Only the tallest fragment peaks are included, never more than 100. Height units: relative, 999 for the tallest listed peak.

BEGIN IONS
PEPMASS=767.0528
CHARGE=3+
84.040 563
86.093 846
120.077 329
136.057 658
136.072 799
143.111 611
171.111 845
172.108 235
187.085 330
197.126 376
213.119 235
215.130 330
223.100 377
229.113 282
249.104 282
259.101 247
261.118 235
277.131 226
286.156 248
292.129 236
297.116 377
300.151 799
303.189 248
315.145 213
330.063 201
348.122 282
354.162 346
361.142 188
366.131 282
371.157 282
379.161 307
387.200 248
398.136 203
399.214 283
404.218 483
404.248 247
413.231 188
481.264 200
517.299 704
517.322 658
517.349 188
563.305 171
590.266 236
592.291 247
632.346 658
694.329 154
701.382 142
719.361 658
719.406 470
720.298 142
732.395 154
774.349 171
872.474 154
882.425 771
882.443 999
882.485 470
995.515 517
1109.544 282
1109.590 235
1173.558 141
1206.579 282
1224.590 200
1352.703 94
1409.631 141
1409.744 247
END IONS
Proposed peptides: {"GIEIVSYQGQDNIYSDLTAGR": "90%"}
Mods: none; Molecular formula: C99H155N27O36; Monoisotopic mass: 2298.1128 Da; Precursor error: +10.3 ppm; Matched intensity: 38%; Bonds covered: 12 of 20; Protein: Histidine transport protein (ABC superfamily, peri_bind) (hisJ, A6TBZ5); Residues: 156-176; Observed mass: 2298.137 Da; Order not fixed by the main ion series: G1-I2, V5-Q8, G9-Q10, T18-R21
Matched peaks: 404.218 = y4; 517.299 = y5; 632.346 = y6; 719.361 = y7; 882.425 = y8; 995.515 = y9; 1109.544 = y10; 1224.590 = y11; 1409.631 = y13; 171.111 = b2; 300.151 = b3; 413.231 = b4; 286.156 = y3-17; 387.200 = y4-17; 1206.579 = y11-18; 1173.558 = b11-17; 86.093 = L/I immonium; 136.072 = Y immonium

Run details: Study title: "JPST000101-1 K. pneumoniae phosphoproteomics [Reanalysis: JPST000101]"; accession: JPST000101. This one is from Klebsiella pneumoniae. Phosphoproteomics of bacteria using a phosphopeptide enrichment protocol designed to identify over 1000 phosphopeptides from a single bacterial sample, used to define serine/threonine phosphorylation motifs. The sample: extract: phosphopeptide enrichment. Digestion protease: trypsin. The peptides were measured on TripleTOF 5600.